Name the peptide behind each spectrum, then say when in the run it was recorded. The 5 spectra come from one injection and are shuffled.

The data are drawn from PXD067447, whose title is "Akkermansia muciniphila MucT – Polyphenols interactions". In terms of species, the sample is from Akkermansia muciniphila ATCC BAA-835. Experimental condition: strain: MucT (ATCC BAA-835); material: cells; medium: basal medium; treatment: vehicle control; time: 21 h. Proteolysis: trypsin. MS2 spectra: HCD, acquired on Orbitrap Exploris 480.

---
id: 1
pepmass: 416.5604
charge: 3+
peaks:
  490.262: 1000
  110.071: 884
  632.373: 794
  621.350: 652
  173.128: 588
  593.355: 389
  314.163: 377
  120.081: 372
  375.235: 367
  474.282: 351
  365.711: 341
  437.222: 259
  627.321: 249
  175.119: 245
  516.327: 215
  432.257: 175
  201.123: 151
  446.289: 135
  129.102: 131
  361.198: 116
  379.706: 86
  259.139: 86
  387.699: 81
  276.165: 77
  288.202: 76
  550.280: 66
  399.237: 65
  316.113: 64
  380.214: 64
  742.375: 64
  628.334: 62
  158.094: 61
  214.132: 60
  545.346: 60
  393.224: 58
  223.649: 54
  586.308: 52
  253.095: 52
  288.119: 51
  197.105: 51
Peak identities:
ion	m/z
y1 +R	175.119
y2 +T	276.165
y3 +V	375.235
y4 +D	490.262
y5 +H	627.321
y5²⁺	314.163
y6²⁺ +F	387.699
b2 +GR	214.132
b3 +F	361.198
b4 +L	474.282
b5 +F	621.350
b6²⁺ +H	379.706
b7²⁺ +D	437.222
y1-NH3	158.094
y2-NH3	259.139
b2-NH3	197.105
a4	446.289
a5	593.355
VT-CO internal	173.128
VT internal	201.123
HD internal	253.095
imm(H)	110.071
imm(F)	120.081
Best match: GRFLFHDVTR, 99%
Eluted at 19.4 min

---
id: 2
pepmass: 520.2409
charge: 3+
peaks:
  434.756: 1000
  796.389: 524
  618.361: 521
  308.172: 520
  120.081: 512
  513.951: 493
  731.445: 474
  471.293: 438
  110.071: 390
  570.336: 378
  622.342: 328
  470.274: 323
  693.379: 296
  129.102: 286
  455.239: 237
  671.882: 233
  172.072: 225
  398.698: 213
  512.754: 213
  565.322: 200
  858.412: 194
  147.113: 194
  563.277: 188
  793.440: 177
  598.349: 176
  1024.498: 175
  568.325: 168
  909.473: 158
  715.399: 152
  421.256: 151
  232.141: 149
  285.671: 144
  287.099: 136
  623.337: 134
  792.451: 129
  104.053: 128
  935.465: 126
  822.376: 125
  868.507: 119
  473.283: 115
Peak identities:
ion	m/z
y2 +GR	232.141
y5 +PHV	565.322
y6 +G	622.342
y7 +A	693.379
y8 +C	796.389
y8²⁺	398.698
y9 +L	909.473
y9²⁺	455.239
y10 +D	1024.498
y10²⁺	512.754
y11²⁺ +T	563.277
b2 +NG	172.072
b3 +D	287.099
imm(H)	110.071
imm(F)	120.081
Best match: NGDFTDLCAGPHVGR, 99%
Eluted at 25.8 min

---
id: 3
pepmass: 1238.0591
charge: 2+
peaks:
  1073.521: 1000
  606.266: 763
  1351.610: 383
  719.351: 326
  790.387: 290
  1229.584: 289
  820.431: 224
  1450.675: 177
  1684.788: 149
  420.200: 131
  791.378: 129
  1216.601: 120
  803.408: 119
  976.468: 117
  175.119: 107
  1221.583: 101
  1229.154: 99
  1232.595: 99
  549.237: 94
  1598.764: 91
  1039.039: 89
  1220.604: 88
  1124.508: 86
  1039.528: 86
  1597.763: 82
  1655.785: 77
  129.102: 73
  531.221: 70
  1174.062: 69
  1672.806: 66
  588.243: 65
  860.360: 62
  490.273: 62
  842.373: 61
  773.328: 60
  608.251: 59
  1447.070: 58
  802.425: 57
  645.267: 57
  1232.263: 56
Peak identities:
ion	m/z
y1 +R	175.119
y3 +NM	420.200
y5 +GE	606.266
y6 +I	719.351
y7 +A	790.387
y8 +W	976.468
y9 +P	1073.521
y11 +DY	1351.610
y12 +V	1450.675
y13 +F	1597.763
y14 +S	1684.788
b6	549.237
b12	1124.508
b6-H2O	531.221
b7-H2O	588.243
b8-H2O	645.267
b9-H2O	773.328
b10-H2O	860.360
y13 M+1	1598.764
Best match: FGGEGTGGQSFVDYPWAIGENMR, 99%
Eluted at 42.9 min

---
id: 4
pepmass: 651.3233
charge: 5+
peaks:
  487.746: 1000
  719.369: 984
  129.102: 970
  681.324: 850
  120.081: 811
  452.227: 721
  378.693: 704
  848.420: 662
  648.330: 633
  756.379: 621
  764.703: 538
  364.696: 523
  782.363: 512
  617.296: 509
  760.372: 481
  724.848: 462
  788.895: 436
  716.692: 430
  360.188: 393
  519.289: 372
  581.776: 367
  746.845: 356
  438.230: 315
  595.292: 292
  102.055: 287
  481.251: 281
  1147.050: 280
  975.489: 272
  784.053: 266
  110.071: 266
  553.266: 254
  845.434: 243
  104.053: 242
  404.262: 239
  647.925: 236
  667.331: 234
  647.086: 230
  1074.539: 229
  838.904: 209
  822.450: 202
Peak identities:
ion	m/z
y3 +KTR	404.262
y4 +D	519.289
y5 +E	648.330
y6 +A	719.369
y6²⁺	360.188
y8²⁺ +LE	481.251
y12²⁺	667.331
y13²⁺ +D	724.848
y14²⁺ +K	788.895
y15²⁺ +L	845.434
y21²⁺	1074.539
y21³⁺	716.692
y22³⁺ +M	760.372
y23³⁺ +A	784.053
b6	756.379
b6²⁺	378.693
b7²⁺ +F	452.227
b8²⁺ +A	487.746
b9²⁺ +M	553.266
b10²⁺ +G	581.776
b11²⁺ +A	617.296
b13²⁺ +AG	681.324
b14²⁺ +M	746.845
b15²⁺ +A	782.363
b16²⁺ +L	838.904
b22³⁺	764.703
imm(E)	102.055
imm(M)	104.053
imm(H)	110.071
imm(F)	120.081
Best match: VDRFTHFAMGAAGMALKDSGLDLEAEDKTR, 99%
Eluted at 37.6 min

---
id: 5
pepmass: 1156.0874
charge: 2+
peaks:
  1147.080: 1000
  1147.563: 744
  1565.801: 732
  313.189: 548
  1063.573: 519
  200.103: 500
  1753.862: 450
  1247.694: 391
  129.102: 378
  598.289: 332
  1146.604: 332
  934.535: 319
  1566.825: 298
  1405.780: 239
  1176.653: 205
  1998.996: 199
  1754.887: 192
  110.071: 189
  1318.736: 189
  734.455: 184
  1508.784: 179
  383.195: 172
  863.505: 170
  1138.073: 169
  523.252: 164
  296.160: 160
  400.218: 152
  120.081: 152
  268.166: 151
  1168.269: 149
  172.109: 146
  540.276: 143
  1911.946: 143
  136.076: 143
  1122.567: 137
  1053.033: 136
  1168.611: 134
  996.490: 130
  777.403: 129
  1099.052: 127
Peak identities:
ion	m/z
y6	734.455
y7 +E	863.505
y8 +A	934.535
y9 +E	1063.573
y10 +I	1176.653
y11 +A	1247.694
y12 +A	1318.736
y13 +S	1405.780
y14 +C	1508.784
y15 +G	1565.801
y17 +GM	1753.862
y19 +SA	1911.946
y20 +S	1998.996
b2 +QA	200.103
b3 +I	313.189
b4 +S	400.218
b3-NH3	296.160
b4-NH3	383.195
b6-H2O	540.276
b7-NH3	598.289
a2	172.109
precursor-H2O²⁺	1147.080
precursor-NH3²⁺	1147.563
imm(Y)	136.076
Best match: QAISSAGMGCSAAIEAERYLLGL, 90%
Eluted at 54.5 min